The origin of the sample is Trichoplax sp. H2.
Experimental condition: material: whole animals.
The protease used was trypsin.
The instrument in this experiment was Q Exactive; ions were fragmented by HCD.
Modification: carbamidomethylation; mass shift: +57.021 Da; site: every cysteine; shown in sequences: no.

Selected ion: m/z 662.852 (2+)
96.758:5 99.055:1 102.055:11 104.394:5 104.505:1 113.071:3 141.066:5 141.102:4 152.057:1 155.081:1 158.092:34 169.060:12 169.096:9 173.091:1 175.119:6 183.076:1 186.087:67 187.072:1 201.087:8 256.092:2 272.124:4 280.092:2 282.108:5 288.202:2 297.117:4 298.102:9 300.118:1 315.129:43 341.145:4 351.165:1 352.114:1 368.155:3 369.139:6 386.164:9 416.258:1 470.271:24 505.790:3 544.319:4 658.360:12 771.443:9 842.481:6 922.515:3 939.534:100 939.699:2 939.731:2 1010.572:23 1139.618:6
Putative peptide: NAEAPAINQQLR
Confidence in the match: secure
Mods: none
Monoisotopic mass: 1323.6895 Da
Bond coverage: 10 of 11
From protein: Cytochrome c oxidase subunit 4 (TRIADDRAFT_60142, B3S7F0)
Residues: 27-38
Specificity: one end was not made by the enzyme
Interpreted peaks: y1 = 175.119, y2 = 288.202, y3 = 416.258, y4 = 544.319, y5 = 658.360, y6 = 771.443, y7 = 842.481, y8 = 939.534, y8^2 = 470.271, y9 = 1010.572, y9^2 = 505.790, y10 = 1139.618, b2 = 186.087, b3 = 315.129, b4 = 386.164, y8-NH3 = 922.515, b2-NH3 = 169.060, b3-H2O = 297.117, b3-NH3 = 298.102, b4-H2O = 368.155, b4-NH3 = 369.139, a2 = 158.092, int. AP-CO = 141.102, int. AP = 169.096, int. AE-CO = 173.091, int. AE-H2O = 183.076, int. AE = 201.087, int. AEA = 272.124, imm. E = 102.055